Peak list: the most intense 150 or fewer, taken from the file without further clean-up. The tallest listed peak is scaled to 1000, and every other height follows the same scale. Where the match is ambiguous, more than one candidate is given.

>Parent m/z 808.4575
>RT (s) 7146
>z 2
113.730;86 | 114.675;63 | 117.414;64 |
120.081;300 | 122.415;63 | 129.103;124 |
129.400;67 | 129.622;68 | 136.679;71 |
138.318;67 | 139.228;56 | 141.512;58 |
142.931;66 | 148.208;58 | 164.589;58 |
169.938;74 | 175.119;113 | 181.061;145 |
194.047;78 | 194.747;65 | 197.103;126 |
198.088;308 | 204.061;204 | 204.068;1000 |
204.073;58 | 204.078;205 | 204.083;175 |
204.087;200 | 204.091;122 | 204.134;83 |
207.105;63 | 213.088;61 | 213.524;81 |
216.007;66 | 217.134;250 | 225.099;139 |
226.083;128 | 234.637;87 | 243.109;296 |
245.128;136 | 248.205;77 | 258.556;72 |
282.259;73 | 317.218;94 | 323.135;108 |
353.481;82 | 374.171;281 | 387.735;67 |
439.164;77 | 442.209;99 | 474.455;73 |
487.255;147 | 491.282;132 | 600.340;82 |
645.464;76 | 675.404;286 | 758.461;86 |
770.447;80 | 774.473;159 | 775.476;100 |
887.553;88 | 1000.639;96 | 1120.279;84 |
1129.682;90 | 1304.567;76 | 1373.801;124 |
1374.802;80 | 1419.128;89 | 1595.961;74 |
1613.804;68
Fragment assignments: 204.13 y2 +GK, 317.22 y3 +L, 491.28 y5 +SS, 675.40 y7 +AL, 774.47 y8 +V, 887.55 y9 +I, 1000.64 y10 +L, 1129.68 y11 +E, 1373.80 y13 +PF, 243.11 b2 +QN, 129.10 y1-H2O, 225.10 b2-H2O, 226.08 b2-NH3, 323.14 b3-NH3, 374.17 int. PFE, 487.26 int. PFEL, 600.34 int. PFELI, 120.08 immonium F, 775.48 y8 isotope, 1374.80 y13 isotope
Interpretation: QNPFELIVALSSLGK
Posterior probability: 0.99
Other candidates: none close
Modifications: none; Theoretical neutral mass: 1614.8981 Da; Mass error: +1.4 ppm; Bonds covered: 9 of 14; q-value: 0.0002

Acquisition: The protease here was trypsin. Instrument | Q Exactive.